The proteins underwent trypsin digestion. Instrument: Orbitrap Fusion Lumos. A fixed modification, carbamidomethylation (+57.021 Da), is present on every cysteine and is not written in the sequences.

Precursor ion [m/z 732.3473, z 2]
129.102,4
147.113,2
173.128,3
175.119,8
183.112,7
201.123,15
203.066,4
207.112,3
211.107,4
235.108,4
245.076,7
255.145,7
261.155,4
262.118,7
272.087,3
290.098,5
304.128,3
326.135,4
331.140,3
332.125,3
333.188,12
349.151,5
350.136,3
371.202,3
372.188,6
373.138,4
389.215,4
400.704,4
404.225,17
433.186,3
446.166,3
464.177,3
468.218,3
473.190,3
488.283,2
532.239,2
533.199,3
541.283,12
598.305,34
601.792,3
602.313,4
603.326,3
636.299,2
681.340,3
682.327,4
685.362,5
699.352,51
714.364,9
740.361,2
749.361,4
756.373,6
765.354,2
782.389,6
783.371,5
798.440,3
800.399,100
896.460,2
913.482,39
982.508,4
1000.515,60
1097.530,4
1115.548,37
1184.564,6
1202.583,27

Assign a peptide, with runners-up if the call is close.
GGFSDSLTTGHAGTR
Confidence: firm, 99%
Could also be: none

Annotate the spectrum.
175.119 [y1], 333.188 [y3], 404.225 [y4], 541.283 [y5], 598.305 [y6], 699.352 [y7], 800.399 [y8], 400.704 [y8(2+)], 913.482 [y9], 1000.515 [y10], 1115.548 [y11], 1202.583 [y12], 601.792 [y12(2+)], 262.118 [b3], 349.151 [b4], 464.177 [b5], 681.340 [y7-H2O], 682.327 [y7-NH3], 782.389 [y8-H2O], 783.371 [y8-NH3], 896.460 [y9-NH3], 982.508 [y10-H2O], 1097.530 [y11-H2O], 1184.564 [y12-H2O], 331.140 [b4-H2O], 446.166 [b5-H2O], 533.199 [b6-H2O], 173.128 [int. SL-CO], 183.112 [int. SL-H2O], 201.123 [int. SL], 203.066 [int. SD], 207.112 [int. FS-CO], 235.108 [int. FS], 272.087 [int. SDS-H2O], 290.098 [int. SDS], 332.125 [int. FSD-H2O], 350.136 [int. FSD]

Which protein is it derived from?
superoxide dismutase (g.21423, A0A1B6EIT1, Cuerna arida), residues 198 to 212 (other genes whose proteins hold it: 1).

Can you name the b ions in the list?
b3, b4 and b5.

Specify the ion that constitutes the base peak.
The peak at m/z 800.399 is the ion y8, which here means the last 8 residues (TTGHAGTR), charge 1+.

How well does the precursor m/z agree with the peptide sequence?
Error in ppm: 0.0 (calculated m/z 732.3473).